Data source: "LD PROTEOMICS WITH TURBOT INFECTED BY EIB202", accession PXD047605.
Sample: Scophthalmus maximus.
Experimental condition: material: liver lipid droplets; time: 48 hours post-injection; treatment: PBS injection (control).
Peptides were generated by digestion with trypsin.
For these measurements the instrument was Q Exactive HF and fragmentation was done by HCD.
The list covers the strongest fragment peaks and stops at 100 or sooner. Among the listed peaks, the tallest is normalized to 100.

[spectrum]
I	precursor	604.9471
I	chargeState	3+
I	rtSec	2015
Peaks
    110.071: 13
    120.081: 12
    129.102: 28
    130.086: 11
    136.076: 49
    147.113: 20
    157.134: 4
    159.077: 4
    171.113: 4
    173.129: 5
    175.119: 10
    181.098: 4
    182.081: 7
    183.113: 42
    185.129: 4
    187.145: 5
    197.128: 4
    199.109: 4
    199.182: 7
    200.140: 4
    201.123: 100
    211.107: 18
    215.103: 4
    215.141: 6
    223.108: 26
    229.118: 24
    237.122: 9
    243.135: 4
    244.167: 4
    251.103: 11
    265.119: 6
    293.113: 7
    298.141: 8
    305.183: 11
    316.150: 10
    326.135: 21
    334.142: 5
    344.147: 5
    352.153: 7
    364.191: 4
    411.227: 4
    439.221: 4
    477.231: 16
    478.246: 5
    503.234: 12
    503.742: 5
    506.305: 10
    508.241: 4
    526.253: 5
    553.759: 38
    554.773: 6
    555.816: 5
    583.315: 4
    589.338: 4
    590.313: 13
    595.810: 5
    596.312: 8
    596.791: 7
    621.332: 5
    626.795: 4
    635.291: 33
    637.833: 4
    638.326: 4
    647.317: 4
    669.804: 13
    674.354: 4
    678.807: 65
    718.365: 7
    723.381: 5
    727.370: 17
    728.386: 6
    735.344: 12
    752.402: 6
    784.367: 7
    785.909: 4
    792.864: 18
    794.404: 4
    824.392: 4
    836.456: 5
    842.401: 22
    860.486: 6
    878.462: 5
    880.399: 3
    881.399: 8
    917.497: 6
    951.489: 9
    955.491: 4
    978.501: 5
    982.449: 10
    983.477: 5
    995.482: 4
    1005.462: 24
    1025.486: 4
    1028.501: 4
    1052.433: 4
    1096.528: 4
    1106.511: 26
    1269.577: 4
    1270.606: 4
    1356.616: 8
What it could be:
1) EVDLSYTYDHLGDSAK [high, 99%]
PTMs: none
Chemical formula: C79H117N19O30
Matched intensity: 67%
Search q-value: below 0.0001
Residues whose order the peaks leave open: E1-V2, G12-D13, S14-A15
Identified fragments: 201.12: a2 | 678.81: y12^2+ | 136.08: imm(Y) | 553.76: y10^2+ | 635.29: y11^2+ | 129.10: y1-H2O | 223.11: int SY-CO | 1106.51: y10 | 229.12: b2 | 1005.46: y9 | 842.40: y8 | 326.14: b3-H2O | 147.11: y1 | 211.11: b2-H2O | 792.86: y14^2+ | 727.37: y7 | 477.23: y5 | 110.07: imm(H) | 590.31: y6 | 669.80: y12-H2O^2+ | 735.34: y13^2+ | 503.23: y9^2+ | 251.10: int SY | 305.18: y3 | 130.09: y1-NH3 | 316.15: a3 | 237.12: int YT-CO | 1356.62: y12 | 352.15: int SYT | 265.12: int YT | 526.25: b5-H2O | 334.14: int SYT-H2O | 344.15: b3 | 439.22: b4-H2O | 215.10: int VD | 171.11: int LG | 159.08: int SA | 364.19: y7^2+ | 1269.58: y11 | 824.39: y8-H2O | 200.14: y2-H2O